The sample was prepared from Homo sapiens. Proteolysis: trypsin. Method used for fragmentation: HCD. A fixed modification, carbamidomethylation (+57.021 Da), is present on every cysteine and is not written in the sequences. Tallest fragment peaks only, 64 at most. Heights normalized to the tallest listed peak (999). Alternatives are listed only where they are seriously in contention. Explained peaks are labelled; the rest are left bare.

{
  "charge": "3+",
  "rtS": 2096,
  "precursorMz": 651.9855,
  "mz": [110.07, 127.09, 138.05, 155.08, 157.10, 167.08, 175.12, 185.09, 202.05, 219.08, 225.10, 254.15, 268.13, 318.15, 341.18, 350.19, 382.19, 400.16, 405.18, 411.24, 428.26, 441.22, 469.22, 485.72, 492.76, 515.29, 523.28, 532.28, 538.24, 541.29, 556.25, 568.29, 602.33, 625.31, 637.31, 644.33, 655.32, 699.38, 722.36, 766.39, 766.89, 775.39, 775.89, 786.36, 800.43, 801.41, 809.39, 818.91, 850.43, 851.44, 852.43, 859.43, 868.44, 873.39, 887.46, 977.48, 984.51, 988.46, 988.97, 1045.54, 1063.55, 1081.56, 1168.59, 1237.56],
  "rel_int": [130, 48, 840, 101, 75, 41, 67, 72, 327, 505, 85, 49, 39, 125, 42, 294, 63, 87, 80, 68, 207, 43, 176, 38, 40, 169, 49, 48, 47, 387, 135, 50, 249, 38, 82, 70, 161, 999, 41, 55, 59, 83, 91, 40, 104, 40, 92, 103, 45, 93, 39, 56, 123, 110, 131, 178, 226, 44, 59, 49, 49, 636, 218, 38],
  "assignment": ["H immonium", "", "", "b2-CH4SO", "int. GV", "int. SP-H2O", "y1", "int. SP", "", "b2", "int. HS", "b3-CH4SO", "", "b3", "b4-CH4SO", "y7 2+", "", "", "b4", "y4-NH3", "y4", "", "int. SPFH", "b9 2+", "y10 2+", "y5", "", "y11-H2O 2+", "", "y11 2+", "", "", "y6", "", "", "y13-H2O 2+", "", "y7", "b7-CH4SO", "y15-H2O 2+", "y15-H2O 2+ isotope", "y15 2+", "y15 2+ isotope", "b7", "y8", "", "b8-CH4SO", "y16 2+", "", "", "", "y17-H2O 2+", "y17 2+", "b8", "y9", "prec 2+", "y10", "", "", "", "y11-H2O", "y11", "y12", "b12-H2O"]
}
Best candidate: AM[Oxidation]VSPFHSPPSTPSSPGVR
Posterior probability: 0.99
Formula: C85H132N24O27S | Monoisotopic mass: 1952.9414 Da | Precursor mass error: -3.5 ppm | Bonds covered: 13 of 18 | Protein: CapZ-interacting protein (RCSD1, Q6JBY9) | Protein positions: 113-131 | Taxon: Homo sapiens | Order not fixed by the main ion series: A1-M2, P5-H7, P16-V18